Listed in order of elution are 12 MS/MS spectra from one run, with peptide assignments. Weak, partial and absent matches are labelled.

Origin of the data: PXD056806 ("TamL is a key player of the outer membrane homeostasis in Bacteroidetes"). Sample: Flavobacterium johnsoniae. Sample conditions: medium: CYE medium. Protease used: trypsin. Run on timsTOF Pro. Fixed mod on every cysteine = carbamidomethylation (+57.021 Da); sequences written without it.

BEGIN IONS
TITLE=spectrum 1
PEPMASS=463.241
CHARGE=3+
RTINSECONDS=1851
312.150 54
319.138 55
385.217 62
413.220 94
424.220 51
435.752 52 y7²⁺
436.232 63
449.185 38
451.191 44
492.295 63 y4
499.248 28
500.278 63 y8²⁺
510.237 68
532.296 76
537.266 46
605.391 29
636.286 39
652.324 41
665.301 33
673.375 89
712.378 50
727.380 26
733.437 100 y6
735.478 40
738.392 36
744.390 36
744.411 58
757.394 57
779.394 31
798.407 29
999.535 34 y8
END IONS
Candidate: MEKEHQIFGIR (prob. 90%)
Calculated mass: 1386.7078 Da; Measured neutral mass: 1386.701 Da

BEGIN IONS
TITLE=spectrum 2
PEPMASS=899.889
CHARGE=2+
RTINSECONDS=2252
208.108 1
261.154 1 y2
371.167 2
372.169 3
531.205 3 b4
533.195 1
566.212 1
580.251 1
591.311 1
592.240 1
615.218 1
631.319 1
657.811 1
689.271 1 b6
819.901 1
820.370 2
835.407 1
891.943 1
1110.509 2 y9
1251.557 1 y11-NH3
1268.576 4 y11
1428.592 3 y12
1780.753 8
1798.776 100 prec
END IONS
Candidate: CPLCGTNYENSIENK (prob. 90%)
Calculated mass: 1797.7662 Da; Measured neutral mass: 1797.763 Da

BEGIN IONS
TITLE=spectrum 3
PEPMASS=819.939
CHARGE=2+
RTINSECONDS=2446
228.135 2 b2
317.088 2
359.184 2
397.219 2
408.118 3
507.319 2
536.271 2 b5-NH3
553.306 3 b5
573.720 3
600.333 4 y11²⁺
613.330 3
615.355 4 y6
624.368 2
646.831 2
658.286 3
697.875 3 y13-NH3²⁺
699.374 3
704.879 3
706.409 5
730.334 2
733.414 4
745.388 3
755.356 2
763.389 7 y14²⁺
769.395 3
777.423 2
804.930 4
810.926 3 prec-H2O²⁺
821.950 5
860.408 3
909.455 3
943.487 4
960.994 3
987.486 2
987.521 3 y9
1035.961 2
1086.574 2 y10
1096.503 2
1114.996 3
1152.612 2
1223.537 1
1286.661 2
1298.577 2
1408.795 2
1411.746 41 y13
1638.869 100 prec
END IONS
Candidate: INPDLVKDENGSPIK (prob. 90%)
Calculated mass: 1637.8625 Da; Measured neutral mass: 1637.863 Da

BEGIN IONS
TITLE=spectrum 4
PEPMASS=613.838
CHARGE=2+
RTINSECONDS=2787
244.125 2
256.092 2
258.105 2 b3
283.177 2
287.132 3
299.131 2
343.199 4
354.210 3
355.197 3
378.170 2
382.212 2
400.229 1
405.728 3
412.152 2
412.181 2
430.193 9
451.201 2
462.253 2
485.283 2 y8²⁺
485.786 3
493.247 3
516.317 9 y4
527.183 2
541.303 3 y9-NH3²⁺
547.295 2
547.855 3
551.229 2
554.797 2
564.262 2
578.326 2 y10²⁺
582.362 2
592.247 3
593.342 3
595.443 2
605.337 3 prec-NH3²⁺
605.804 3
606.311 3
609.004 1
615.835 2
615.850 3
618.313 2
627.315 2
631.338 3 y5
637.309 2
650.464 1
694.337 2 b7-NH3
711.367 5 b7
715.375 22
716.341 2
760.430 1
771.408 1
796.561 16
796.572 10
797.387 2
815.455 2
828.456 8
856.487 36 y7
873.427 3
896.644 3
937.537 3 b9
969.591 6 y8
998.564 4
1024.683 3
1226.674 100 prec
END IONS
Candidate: AGEIPKDLLDR (prob. 99%)
Calculated mass: 1225.6667 Da; Measured neutral mass: 1225.661 Da

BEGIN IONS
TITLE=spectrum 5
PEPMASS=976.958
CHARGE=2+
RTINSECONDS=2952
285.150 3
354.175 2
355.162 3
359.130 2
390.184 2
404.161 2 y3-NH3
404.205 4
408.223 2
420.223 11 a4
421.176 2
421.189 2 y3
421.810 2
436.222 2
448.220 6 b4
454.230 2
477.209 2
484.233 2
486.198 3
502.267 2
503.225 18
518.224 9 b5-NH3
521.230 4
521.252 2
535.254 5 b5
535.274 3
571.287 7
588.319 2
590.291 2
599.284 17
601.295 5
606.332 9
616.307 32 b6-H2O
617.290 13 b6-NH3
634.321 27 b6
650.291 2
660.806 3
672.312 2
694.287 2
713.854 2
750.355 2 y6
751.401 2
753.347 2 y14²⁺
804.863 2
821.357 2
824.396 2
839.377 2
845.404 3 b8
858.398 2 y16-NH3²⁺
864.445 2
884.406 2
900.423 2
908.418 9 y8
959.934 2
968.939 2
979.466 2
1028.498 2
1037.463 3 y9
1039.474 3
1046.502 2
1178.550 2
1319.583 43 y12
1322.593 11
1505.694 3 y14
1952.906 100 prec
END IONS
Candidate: YGNISVPNAEASTDINCK (prob. 90%)
Calculated mass: 1951.8946 Da; Measured neutral mass: 1951.901 Da

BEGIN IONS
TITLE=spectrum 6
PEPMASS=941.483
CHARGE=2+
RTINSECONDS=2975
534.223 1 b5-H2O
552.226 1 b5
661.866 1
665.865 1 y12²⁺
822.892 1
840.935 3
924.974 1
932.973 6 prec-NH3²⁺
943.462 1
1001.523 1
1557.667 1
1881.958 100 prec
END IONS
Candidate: TTFSDKTNQIEVSLNGK (prob. 60%)
Measured neutral mass: 1880.951 Da

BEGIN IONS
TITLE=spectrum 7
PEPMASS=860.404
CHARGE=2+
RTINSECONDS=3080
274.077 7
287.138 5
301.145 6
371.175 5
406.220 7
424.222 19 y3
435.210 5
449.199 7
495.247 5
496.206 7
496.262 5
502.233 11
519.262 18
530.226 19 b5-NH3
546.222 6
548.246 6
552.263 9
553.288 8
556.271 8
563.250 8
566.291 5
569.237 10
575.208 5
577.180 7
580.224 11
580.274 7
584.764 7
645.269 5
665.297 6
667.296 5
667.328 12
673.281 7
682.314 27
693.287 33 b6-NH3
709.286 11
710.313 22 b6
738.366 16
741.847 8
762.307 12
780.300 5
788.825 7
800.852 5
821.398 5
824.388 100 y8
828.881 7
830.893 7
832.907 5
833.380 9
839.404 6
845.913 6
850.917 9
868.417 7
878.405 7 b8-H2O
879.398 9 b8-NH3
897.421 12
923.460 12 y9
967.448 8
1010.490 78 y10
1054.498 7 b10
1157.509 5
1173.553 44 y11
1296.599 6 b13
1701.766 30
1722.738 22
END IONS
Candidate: IGDFNYSVSANGAYNK (prob. 90%)
Calculated mass: 1718.7900 Da; Measured neutral mass: 1718.793 Da

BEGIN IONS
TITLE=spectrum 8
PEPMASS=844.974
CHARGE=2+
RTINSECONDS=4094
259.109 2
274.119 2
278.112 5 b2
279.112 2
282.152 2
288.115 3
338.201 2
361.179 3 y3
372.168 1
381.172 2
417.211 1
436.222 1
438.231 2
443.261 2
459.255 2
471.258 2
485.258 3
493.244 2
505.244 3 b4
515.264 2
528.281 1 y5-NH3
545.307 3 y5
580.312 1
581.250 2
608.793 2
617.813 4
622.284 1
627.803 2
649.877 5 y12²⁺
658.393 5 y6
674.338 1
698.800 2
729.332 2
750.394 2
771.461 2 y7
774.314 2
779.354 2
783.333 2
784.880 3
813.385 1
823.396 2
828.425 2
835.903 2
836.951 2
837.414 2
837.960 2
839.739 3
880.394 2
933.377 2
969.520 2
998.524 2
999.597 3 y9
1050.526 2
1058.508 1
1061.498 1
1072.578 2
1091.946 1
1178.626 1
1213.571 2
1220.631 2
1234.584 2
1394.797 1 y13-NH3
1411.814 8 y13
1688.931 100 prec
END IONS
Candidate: YNINGKDIIILAEGR (prob. 99%)
Calculated mass: 1687.9257 Da; Measured neutral mass: 1687.933 Da

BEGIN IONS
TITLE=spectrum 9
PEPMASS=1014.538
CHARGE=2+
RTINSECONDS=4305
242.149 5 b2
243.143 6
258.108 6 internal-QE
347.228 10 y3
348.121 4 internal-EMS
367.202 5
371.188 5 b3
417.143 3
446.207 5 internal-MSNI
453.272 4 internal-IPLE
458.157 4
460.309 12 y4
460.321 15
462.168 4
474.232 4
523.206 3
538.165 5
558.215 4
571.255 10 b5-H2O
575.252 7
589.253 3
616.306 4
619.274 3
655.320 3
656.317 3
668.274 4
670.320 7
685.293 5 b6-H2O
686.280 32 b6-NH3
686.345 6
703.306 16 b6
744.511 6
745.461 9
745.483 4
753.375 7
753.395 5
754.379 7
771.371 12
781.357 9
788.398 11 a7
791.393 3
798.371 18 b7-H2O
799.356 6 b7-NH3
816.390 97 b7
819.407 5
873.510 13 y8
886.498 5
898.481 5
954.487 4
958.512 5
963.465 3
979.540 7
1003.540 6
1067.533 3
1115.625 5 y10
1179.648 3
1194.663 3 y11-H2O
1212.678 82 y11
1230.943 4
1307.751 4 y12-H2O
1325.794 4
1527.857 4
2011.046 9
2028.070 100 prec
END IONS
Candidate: IQEMSNIPLEEGQVIISK (prob. 90%)
Calculated mass: 2027.0609 Da; Measured neutral mass: 2027.061 Da

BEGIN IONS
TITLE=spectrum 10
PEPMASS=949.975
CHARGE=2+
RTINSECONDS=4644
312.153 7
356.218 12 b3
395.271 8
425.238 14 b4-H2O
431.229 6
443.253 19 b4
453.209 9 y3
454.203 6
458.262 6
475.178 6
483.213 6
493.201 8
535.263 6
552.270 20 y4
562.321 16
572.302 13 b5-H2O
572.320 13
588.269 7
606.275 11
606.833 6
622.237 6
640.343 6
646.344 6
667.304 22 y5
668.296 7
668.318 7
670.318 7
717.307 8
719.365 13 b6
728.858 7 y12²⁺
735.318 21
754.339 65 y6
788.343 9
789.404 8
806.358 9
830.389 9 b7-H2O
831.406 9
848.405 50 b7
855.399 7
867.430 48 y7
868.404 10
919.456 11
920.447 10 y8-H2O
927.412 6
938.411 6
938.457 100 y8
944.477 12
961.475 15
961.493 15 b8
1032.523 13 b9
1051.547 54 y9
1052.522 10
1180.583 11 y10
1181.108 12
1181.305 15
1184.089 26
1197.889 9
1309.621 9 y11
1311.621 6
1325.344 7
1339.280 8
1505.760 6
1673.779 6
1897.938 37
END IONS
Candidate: LIESFEEIALSDVDYR (prob. 99%)
Calculated mass: 1897.9309 Da; Measured neutral mass: 1897.935 Da

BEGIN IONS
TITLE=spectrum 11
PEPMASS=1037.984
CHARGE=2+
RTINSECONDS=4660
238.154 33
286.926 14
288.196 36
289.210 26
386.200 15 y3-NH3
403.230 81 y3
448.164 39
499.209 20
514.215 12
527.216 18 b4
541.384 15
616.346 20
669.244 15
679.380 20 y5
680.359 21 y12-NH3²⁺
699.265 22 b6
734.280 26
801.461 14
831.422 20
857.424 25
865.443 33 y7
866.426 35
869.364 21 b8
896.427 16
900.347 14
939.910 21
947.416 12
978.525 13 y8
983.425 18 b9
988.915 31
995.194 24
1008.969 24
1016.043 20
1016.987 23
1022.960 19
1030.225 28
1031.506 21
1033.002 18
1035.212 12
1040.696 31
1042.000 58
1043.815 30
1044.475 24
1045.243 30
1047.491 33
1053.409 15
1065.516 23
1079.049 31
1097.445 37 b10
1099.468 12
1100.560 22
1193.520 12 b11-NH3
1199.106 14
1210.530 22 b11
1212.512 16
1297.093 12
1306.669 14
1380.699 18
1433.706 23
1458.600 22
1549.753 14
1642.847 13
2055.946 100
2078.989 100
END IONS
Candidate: FTDYGDAVNNIADYIDIR (prob. 90%)
Calculated mass: 2073.9643 Da; Measured neutral mass: 2073.953 Da

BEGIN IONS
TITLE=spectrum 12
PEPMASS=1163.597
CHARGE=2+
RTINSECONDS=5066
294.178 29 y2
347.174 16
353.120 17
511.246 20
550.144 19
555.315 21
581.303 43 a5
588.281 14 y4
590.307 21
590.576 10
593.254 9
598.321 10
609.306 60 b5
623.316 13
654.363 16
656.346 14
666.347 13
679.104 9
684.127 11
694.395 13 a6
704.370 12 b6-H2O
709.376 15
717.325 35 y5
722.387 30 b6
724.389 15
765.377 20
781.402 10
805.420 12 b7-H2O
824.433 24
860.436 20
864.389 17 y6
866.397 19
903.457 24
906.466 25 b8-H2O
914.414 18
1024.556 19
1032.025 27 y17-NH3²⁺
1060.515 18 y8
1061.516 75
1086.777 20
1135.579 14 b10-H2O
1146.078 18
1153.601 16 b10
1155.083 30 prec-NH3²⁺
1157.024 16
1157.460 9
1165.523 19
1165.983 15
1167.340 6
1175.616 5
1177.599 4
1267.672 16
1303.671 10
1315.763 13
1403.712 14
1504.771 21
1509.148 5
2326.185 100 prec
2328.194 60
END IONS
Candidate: VFAQYLTTTQIPVFEYMFK (prob. 90%)
Calculated mass: 2325.1755 Da; Measured neutral mass: 2325.179 Da